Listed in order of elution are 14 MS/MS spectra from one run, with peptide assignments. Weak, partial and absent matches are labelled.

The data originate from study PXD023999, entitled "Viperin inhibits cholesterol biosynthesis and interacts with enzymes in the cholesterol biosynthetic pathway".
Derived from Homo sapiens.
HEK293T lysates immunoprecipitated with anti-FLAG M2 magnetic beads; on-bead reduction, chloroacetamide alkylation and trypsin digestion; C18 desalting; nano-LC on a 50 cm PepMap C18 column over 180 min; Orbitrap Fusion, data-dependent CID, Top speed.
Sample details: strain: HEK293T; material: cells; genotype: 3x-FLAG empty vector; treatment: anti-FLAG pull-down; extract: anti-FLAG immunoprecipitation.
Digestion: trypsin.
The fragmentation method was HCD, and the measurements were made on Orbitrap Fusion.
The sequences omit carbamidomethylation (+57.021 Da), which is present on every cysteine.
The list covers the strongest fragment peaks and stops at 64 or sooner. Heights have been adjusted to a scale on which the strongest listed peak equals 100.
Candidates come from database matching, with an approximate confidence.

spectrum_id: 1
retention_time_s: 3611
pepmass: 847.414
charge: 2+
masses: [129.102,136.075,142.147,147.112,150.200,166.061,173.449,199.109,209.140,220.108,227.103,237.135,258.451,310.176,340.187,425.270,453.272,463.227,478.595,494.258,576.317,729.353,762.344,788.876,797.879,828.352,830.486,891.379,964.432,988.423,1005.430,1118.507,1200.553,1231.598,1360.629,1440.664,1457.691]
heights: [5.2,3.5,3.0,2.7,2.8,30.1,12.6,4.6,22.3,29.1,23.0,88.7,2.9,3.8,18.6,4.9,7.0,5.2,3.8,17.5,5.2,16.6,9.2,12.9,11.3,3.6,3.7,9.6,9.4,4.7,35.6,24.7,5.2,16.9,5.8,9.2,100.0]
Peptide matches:
1. VHPEIINEN(-17.03)GNPSYK - 35%
2. VHPEIINENGN(-17.03)PSYK - 35%
The peaks do not settle the modification site.
Explained peaks for the first candidate: 147.112 is y1; 310.176 is y2; 494.258 is y4; 762.344 is y7; 891.379 is y8; 1005.430 is y9; 1118.507 is y10; 1231.598 is y11; 1360.629 is y12; 1457.691 is y13; 729.353 is y13++; 797.879 is y14++; 237.135 is b2; 463.227 is b4; 576.317 is b5; 1200.553 is b11; 129.102 is y1-H2O; 1440.664 is y13-NH3; 788.876 is y14-H2O++; 209.140 is a2; 199.109 is int. PE-CO; 227.103 is int. PE; 340.187 is int. PEI; 453.272 is int. PEII; 136.075 is Y immonium

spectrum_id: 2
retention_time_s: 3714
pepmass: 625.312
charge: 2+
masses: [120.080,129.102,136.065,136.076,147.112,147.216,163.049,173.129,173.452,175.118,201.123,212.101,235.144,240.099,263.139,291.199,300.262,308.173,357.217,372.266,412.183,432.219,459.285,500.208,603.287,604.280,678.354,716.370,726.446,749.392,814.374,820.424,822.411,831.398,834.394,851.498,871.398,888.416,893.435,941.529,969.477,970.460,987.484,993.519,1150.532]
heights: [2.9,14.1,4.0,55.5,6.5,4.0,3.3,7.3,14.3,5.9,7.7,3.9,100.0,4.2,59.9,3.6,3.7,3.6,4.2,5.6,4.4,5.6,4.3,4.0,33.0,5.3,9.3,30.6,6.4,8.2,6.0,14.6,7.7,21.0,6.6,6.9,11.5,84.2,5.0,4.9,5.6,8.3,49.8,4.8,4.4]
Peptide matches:
1. VYVGN(+0.98)LGNNGNK - 99%
PTMs: deamidation on N5
Bond coverage: 7 of 11
Protein: Serine/arginine-rich splicing factor 3 (SRSF3, P84103)
Explained peaks: 147.112 is y1; 432.219 is y4; 603.287 is y6; 716.370 is y7; 831.398 is y8; 888.416 is y9; 987.484 is y10; 263.139 is b2; 129.102 is y1-H2O; 814.374 is y8-NH3; 871.398 is y9-NH3; 970.460 is y10-NH3; 235.144 is a2; 136.076 is Y immonium

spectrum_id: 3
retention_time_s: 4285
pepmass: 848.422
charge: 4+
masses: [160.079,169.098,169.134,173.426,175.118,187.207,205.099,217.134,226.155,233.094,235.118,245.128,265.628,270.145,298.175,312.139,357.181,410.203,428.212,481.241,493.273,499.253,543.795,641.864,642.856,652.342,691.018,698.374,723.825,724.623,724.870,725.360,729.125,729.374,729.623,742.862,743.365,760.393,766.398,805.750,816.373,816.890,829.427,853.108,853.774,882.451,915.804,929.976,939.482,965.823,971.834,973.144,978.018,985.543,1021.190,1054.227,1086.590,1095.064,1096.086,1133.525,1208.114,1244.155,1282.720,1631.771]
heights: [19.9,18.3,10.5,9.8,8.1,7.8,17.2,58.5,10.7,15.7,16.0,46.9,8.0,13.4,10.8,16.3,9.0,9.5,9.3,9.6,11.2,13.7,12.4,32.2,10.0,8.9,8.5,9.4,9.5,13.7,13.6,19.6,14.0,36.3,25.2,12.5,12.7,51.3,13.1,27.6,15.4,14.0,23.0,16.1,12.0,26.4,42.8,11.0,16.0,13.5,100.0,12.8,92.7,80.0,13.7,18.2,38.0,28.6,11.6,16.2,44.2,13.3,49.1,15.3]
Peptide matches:
1. MTPFPATSAAPEPHPSTSTAQPVTPKPTSQATR with an M+1 precursor - 60%
Explained peaks: 175.118 is y1; 760.393 is y7; 985.543 is y9; 493.273 is y9++; 1086.590 is y10; 543.795 is y10++; 1282.720 is y12; 641.864 is y12++; 978.018 is y19++; 652.342 is y19+++; 1095.064 is y21++; 1208.114 is y23++; 805.750 is y23+++; 829.427 is y24+++; 853.108 is y25+++; 915.804 is y27+++; 939.482 is y28+++; 971.834 is y29+++; 233.094 is b2; 743.365 is y7-NH3; 312.139 is b3-H2O; 205.099 is a2; 169.098 is int. PA; 217.134 is int. PF-CO; 226.155 is int. PK; 235.118 is int. PH; 245.128 is int. PF; 270.145 is int. PAT; 298.175 is int. PVT; 428.212 is int. PATSA; 499.253 is int. PATSAA

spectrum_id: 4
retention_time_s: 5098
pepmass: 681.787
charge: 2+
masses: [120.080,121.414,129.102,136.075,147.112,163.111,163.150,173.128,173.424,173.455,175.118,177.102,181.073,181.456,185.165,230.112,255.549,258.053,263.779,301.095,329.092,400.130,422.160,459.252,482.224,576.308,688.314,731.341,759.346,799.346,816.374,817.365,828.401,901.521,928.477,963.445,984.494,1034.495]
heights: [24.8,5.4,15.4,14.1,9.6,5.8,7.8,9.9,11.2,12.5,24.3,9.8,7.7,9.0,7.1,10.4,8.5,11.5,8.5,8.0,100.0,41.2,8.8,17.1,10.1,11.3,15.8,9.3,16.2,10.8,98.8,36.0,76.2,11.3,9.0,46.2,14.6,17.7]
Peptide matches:
1. CN(-17.03)AAFGANDFHR - 75%
Explained peaks: 175.118 is y1; 459.252 is y3; 688.314 is y5; 759.346 is y6; 816.374 is y7; 963.445 is y8; 482.224 is y8++; 1034.495 is y9; 258.053 is b2; 329.092 is b3; 400.130 is b4; 799.346 is y7-NH3; 301.095 is a3; 120.080 is F immonium

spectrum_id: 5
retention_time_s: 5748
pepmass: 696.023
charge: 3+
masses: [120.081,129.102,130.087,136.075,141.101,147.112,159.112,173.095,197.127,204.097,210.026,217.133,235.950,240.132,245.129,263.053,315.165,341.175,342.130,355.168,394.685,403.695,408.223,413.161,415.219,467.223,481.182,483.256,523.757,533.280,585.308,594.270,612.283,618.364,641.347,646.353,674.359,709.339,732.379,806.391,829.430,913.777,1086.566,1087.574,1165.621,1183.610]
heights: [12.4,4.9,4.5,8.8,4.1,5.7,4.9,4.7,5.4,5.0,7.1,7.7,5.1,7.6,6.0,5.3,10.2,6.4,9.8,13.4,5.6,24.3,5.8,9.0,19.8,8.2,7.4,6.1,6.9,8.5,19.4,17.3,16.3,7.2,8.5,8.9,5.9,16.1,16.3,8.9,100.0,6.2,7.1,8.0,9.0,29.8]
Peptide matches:
1. MEHTLPPPPSGLPFNAQPR - 90%
PTMs: none
Bond coverage: 8 of 18
Protein: U2 snRNP-associated SURP motif-containing protein (U2SURP, O15042)
Explained peaks: 585.308 is y5; 732.379 is y6; 829.430 is y7; 415.219 is y7++; 1086.566 is y10; 1183.610 is y11; 612.283 is b5; 709.339 is b6; 355.168 is b6++; 806.391 is b7; 403.695 is b7++; 1165.621 is y11-H2O; 481.182 is b4-H2O; 594.270 is b5-H2O; 394.685 is b7-H2O++; 217.133 is int. PF-CO; 245.129 is int. PF; 120.081 is F immonium; 1087.574 is y10 iso1

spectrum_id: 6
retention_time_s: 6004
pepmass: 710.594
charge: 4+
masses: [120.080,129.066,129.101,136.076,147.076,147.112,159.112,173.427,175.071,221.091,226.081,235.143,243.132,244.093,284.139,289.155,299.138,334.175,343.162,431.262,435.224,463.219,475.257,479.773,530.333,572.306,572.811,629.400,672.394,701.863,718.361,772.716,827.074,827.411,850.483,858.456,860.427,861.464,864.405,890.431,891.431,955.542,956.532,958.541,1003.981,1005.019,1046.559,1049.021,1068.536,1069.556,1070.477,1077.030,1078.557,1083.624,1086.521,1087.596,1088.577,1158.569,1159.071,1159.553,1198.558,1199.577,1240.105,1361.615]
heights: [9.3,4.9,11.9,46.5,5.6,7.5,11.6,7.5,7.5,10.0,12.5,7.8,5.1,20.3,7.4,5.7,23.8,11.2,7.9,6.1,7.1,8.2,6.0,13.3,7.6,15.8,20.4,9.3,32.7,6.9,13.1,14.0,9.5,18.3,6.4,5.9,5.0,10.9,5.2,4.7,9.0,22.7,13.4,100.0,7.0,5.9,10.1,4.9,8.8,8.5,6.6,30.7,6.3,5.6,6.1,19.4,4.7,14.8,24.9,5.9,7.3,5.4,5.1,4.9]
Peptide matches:
1. SSSVYYGSYSRPYGSDKPWPSLLDK - 90%
PTMs: none
Bond coverage: 9 of 24
Protein: NF-kappa-B-activating protein (NKAP, Q8N5F7)
Explained peaks: 147.112 is y1; 672.394 is y6; 955.542 is y8; 1083.624 is y9; 1005.019 is y17++; 1077.030 is y19++; 718.361 is y19+++; 1158.569 is y20++; 772.716 is y20+++; 1240.105 is y21++; 827.074 is y21+++; 175.071 is b2; 129.101 is y1-H2O; 1068.536 is y19-NH3++; 244.093 is b3-H2O; 343.162 is b4-H2O; 147.076 is a2; 136.076 is Y immonium; 827.411 is y21+++ iso1; 1159.071 is y20++ iso1

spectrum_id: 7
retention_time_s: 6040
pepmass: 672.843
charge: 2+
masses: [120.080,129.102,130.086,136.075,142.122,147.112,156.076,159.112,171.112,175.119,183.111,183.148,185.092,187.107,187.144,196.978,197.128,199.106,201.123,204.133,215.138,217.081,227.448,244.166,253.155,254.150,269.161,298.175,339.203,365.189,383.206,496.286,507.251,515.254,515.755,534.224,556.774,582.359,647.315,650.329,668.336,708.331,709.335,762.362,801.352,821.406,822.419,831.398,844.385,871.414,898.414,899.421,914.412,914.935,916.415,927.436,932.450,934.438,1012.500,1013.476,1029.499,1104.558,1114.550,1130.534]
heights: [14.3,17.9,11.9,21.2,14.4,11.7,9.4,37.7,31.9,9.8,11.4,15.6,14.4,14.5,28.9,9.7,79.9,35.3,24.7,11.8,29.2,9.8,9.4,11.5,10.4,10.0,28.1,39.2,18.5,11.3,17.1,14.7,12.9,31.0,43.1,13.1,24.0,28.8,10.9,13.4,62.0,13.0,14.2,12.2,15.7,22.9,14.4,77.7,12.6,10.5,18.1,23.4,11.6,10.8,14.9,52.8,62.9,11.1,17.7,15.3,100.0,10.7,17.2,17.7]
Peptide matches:
1. LTTPTYGDLNHL - 99%
PTMs: none
Bond coverage: 8 of 11
Explained peaks: 269.161 is y2; 383.206 is y3; 496.286 is y4; 668.336 is y6; 831.398 is y7; 932.450 is y8; 1029.499 is y9; 515.254 is y9++; 1130.534 is y10; 215.138 is b2; 650.329 is y6-H2O; 556.774 is y10-H2O++; 197.128 is b2-H2O; 298.175 is b3-H2O; 187.144 is a2; 171.112 is int. TP-CO; 199.106 is int. TP; 136.075 is Y immonium

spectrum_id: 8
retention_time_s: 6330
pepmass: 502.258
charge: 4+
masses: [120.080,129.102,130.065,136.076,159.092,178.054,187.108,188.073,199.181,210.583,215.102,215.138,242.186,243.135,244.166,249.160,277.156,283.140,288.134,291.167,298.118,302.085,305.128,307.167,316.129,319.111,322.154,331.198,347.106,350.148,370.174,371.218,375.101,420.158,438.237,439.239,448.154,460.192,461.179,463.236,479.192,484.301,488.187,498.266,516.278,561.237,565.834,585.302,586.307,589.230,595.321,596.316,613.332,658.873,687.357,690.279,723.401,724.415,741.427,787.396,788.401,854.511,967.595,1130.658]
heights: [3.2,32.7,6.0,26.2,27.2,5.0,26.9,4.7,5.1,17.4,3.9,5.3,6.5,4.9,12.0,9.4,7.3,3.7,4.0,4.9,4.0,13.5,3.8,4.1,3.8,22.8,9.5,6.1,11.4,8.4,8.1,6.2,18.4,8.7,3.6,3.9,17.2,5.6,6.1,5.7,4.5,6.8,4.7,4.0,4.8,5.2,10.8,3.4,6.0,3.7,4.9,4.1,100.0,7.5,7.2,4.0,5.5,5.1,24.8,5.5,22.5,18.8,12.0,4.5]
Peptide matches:
1. KGAM(+15.99)EELEKALSSPGQPSK with an M+3 precursor - 60%
Explained peaks: 331.198 is y3; 516.278 is y5; 613.332 is y6; 307.167 is y6++; 787.396 is y8; 129.102 is y1-H2O; 498.266 is y5-H2O; 595.321 is y6-H2O; 120.080 is b3-H2O++; 283.140 is int. PGQ; 370.174 is int. SPGQ; 788.401 is y8 iso1

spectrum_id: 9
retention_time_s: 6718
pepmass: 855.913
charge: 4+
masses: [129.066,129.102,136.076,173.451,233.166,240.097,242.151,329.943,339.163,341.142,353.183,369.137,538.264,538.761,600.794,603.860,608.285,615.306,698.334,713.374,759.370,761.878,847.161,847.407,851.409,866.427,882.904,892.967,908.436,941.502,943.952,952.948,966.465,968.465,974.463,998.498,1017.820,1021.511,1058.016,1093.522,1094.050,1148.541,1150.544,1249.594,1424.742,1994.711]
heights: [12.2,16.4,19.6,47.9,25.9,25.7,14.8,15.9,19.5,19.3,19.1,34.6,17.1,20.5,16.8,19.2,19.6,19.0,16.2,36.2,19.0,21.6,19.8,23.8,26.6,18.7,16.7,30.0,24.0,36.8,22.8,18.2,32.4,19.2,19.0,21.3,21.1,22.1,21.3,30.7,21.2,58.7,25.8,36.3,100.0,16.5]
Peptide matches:
1. QQIEELENHLATQANNSHITPQDLSMAMQK with an M+1 precursor - 45%
2. QQIEELENHLATQANN(+0.98)SHITPQDLSMAMQK - 10%
A deamidated peptide is hard to tell from a heavier isotope of the unmodified one.
Explained peaks for the first candidate: 608.285 is y5; 1148.541 is y10; 1249.594 is y11; 1058.016 is y19++; 1093.522 is y20++; 974.463 is y26+++; 129.102 is y1-H2O; 339.163 is y6-H2O++; 240.097 is b2-NH3; 353.183 is b3-NH3; 966.465 is b8-H2O; 759.370 is b13-NH3++; 908.436 is b16-H2O++; 851.409 is precursor-NH3++++; 341.142 is int. PQD

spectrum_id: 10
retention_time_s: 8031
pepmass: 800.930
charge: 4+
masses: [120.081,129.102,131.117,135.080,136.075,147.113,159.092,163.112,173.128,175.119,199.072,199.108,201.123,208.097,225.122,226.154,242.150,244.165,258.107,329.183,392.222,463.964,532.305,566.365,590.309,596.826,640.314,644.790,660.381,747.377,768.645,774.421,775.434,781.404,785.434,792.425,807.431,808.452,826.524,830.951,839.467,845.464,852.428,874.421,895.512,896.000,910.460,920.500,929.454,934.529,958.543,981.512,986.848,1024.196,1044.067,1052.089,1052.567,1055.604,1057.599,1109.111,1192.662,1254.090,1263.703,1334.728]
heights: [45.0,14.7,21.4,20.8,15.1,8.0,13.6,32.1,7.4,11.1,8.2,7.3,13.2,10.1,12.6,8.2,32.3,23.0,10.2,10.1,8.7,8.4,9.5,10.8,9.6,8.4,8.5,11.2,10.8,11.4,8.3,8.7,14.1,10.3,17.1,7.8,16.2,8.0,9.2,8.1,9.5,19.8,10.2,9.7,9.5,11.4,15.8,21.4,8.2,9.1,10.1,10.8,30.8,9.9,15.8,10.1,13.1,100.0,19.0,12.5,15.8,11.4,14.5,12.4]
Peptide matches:
1. LQSLFEEHLQGQLQ(+0.98)TLAAHPIANFPLQR - 50%
2. LQSLFEEHLQGQLQTLAAHPIANFPLQR with an M+1 precursor - 15%
3. LQSLFEEHLQ(+0.98)GQLQTLAAHPIANFPLQR - 10%
4. LQSLFEEHLQGQ(+0.98)LQTLAAHPIANFPLQR - 10%
Protein: Nucleolar protein 9 (NOP9, Q86U38)
Explained peaks for the first candidate: 175.119 is y1; 660.381 is y5; 774.421 is y6; 845.464 is y7; 958.543 is y8; 1055.604 is y9; 1192.662 is y10; 596.826 is y10++; 1263.703 is y11; 1334.728 is y12; 839.467 is y15++; 896.000 is y16++; 1052.567 is y19++; 1109.111 is y20++; 785.434 is y21+++; 242.150 is b2; 329.183 is b3; 830.951 is y15-NH3++; 1044.067 is y19-NH3++; 225.122 is b2-NH3; 173.128 is int. SL-CO; 201.123 is int. SL; 120.081 is F immonium

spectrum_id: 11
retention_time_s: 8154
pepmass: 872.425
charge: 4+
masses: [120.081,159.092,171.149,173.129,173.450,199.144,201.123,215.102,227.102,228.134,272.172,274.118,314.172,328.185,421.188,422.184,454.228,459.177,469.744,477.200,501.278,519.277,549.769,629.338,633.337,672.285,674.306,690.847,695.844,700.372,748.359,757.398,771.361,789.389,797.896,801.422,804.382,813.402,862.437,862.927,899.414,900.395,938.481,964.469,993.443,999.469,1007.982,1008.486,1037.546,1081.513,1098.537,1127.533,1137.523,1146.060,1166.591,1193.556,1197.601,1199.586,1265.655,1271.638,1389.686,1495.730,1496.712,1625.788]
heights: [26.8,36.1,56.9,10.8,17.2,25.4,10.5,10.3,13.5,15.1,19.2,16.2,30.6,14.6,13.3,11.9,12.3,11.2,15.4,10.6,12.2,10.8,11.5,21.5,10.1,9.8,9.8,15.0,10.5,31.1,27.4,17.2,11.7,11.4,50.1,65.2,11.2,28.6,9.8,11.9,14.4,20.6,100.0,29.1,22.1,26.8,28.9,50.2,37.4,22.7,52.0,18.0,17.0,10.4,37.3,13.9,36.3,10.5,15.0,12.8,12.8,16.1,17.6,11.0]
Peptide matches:
1. VVDISKDDPEVQFSWFVDDVEVHTAQTQPR - 99%
PTMs: none
Bond coverage: 19 of 29
Explained peaks: 272.172 is y2; 501.278 is y4; 629.338 is y5; 700.372 is y6; 801.422 is y7; 938.481 is y8; 469.744 is y8++; 1037.546 is y9; 519.277 is y9++; 1166.591 is y10; 1265.655 is y11; 633.337 is y11++; 690.847 is y12++; 1495.730 is y13; 748.359 is y13++; 797.896 is y14++; 964.469 is y16++; 1007.982 is y17++; 1081.513 is y18++; 199.144 is b2; 314.172 is b3; 1098.537 is b10; 549.769 is b10++; 1197.601 is b11; 789.389 is y14-NH3++; 862.927 is y15-NH3++; 999.469 is y17-NH3++; 171.149 is a2; 173.129 is int. IS-CO; 201.123 is int. IS; 215.102 is int. VD; 227.102 is int. PE; 228.134 is int. VQ; 274.118 is int. SW; 328.185 is int. VDI; 421.188 is int. FSW; 454.228 is int. PEVQ; 477.200 is int. FVDD; 120.081 is F immonium; 159.092 is W immonium; 1008.486 is y17++ iso1

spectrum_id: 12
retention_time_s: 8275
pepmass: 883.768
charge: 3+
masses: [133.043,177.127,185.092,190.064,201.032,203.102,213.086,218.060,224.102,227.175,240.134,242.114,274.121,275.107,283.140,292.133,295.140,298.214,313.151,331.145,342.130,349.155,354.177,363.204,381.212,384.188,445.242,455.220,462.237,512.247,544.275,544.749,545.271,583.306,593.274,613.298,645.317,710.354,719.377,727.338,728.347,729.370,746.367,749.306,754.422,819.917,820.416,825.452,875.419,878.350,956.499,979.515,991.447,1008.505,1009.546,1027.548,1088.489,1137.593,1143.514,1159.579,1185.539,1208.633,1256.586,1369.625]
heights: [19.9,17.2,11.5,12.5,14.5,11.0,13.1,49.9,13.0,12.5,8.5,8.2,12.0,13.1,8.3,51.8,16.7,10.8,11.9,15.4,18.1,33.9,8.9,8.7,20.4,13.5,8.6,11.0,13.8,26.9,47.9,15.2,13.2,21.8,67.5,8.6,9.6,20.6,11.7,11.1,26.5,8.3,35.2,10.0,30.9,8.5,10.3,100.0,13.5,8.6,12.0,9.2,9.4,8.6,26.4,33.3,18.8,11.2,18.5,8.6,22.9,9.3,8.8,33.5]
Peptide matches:
1. TTPPSVYPLAPGSAAQTNSM(+15.99)VTLGCL - 85%
2. TTPPSVYPLAP(+15.99)GSAAQTNSMVTLGCL - 5%
The peaks do not settle the modification site.
PTMs: oxidation on M20
Bond coverage: 8 of 25
Explained peaks for the first candidate: 292.133 is y2; 349.155 is y3; 462.237 is y4; 203.102 is b2; 583.306 is b6; 746.367 is b7; 956.499 is b9; 1027.548 is b10; 274.121 is y2-H2O; 331.145 is y3-H2O; 545.271 is y5-H2O; 185.092 is b2-H2O; 728.347 is b7-H2O; 1009.546 is b10-H2O; 224.102 is int. PGS-H2O; 242.114 is int. PGS; 313.151 is int. APGS; 381.212 is int. PPSV; 384.188 is int. PGSAA; 445.242 is int. YPLA; 512.247 is int. PGSAAQ; 544.275 is int. PPSVY; 133.043 is C(cam) immonium

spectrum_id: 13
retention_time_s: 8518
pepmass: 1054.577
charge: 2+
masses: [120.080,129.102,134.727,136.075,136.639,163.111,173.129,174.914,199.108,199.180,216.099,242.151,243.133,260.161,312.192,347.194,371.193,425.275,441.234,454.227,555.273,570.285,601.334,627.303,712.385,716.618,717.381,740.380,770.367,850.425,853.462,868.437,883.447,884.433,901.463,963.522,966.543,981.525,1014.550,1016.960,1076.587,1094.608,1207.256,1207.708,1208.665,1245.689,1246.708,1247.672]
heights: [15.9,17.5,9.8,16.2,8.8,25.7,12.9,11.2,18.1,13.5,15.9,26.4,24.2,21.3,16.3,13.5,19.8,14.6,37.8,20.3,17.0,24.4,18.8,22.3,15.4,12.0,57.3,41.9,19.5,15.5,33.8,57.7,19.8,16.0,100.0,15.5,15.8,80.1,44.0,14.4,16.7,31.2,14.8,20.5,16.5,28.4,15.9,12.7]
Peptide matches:
1. IIPTLEEGLQLPSPTATSQL - 90%
PTMs: none
Bond coverage: 8 of 19
Protein: Heterogeneous nuclear ribonucleoprotein K (HNRNPK, P61978)
Explained peaks: 260.161 is y2; 347.194 is y3; 717.381 is y7; 901.463 is y9; 1014.550 is y10; 425.275 is b4; 853.462 is b8; 966.543 is b9; 1094.608 is b10; 1207.708 is b11; 242.151 is y2-H2O; 243.133 is y2-NH3; 883.447 is y9-H2O; 884.433 is y9-NH3; 1076.587 is b10-H2O; 199.180 is a2; 312.192 is int. IPT; 371.193 is int. PTAT; 441.234 is int. PTLE; 454.227 is int. PSPTA; 627.303 is int. PTLEEG

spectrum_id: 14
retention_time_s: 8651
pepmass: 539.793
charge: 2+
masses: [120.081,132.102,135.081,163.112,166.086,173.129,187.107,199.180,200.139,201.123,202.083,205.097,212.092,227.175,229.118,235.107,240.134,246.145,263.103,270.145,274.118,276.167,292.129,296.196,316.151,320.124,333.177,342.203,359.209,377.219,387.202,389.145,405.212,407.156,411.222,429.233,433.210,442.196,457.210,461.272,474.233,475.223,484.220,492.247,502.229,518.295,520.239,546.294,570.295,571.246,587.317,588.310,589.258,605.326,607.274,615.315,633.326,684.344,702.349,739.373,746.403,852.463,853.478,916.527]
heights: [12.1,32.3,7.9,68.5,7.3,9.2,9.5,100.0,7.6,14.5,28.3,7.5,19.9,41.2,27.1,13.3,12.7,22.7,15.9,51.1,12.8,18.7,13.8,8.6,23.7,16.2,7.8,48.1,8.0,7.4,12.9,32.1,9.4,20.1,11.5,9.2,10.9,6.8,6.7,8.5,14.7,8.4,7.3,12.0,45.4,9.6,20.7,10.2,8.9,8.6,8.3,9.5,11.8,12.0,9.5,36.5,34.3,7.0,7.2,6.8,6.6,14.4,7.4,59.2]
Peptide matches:
1. LLDFGSLSNL - 99%
PTMs: none
Bond coverage: 7 of 9
Protein: Small ribosomal subunit protein eS17 (RPS17, P08708)
Explained peaks: 132.102 is y1; 246.145 is y2; 333.177 is y3; 227.175 is b2; 342.203 is b3; 546.294 is b5; 633.326 is b6; 746.403 is b7; 229.118 is y2-NH3; 316.151 is y3-NH3; 429.233 is y4-NH3; 615.315 is b6-H2O; 199.180 is a2; 518.295 is a5; 605.326 is a6; 274.118 is int. FGS-H2O; 292.129 is int. FGS; 320.124 is int. DFG; 405.212 is int. FGSL; 407.156 is int. DFGS; 433.210 is int. LDFG; 120.081 is F immonium